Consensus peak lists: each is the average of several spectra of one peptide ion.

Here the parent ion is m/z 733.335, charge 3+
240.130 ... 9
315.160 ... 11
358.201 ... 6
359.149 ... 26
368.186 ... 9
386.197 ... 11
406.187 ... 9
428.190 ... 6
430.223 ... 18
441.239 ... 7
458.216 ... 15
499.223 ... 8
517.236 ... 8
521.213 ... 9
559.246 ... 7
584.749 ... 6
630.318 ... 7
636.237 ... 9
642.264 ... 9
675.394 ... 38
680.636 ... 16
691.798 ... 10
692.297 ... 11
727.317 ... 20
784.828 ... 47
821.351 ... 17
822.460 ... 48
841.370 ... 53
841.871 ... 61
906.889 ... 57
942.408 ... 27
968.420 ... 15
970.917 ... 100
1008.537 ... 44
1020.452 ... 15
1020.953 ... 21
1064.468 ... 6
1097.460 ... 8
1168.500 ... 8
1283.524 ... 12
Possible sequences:
  ASVGAMLDAVDAEFGKDDGSDK (very strong)
Theoretical neutral mass: 2196.9845 Da; Explained intensity: 77%; Cleavages seen: 16 of 21
Assignments: 240.130: b3-H2O, 315.160: b4, 358.201: a5, 359.149: int. KDD, 368.186: b5-H2O, 386.197: b5, 406.187: y4, 499.223: b6-H2O, 517.236: b6, 521.213: y5, 584.749: y11 2+, 630.318: b7, 636.237: y6, 642.264: y12 2+, 680.636: y20 3+, 691.798: y13 2+, 692.297: y13 2+ isotope, 727.317: y14 2+, 784.828: y15 2+, 821.351: y8, 841.370: y16 2+, 841.871: y16 2+ isotope, 906.889: y17 2+, 942.408: y18 2+, 968.420: y9, 970.917: y19 2+, 1020.452: y20 2+, 1020.953: y20 2+ isotope, 1097.460: y10, 1168.500: y11, 1283.524: y12

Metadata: The sample originates from Zea mays. Fragment ions were generated by CID.